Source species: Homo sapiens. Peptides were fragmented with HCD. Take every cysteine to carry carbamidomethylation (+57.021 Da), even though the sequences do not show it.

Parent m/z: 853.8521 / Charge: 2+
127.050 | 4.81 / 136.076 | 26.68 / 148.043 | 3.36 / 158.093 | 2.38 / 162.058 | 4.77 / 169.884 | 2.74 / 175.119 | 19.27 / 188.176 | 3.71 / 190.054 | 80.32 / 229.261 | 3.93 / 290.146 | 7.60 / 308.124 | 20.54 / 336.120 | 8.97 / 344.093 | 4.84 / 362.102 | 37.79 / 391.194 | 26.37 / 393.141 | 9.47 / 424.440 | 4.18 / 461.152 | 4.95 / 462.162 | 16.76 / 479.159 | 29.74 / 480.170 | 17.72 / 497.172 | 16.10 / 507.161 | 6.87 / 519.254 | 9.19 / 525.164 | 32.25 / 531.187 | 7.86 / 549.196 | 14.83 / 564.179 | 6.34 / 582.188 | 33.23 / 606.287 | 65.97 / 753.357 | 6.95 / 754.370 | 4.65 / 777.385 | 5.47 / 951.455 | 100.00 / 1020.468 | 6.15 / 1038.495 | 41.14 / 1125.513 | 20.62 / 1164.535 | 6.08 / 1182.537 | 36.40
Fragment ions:
175.119 → y(1)
290.146 → y(2)
391.194 → y(3)
519.254 → y(4)
606.287 → y(5)
753.357 → y(6)
951.455 → y(8)
1038.495 → y(9)
1125.513 → y(10)
1182.537 → y(11)
158.093 → y(1)-NH3
1020.468 → y(9)-H2O
1164.535 → y(11)-H2O
507.161 → b(4)-H2O
564.179 → b(5)-H2O
308.124 → internal-YGS
136.076 → imm(Y)
Proposed peptides:
  [+43.0058]-M[+15.9949]NGYGSSPTFSQTDR (confidence 90%)
Elemental formula: C69H103N21O28S
Intensity explained: 54%
Protein's organism: Homo sapiens
Observed mass: 1705.690 Da
Order not fixed by the main ion series: M1-Y4, P8-T9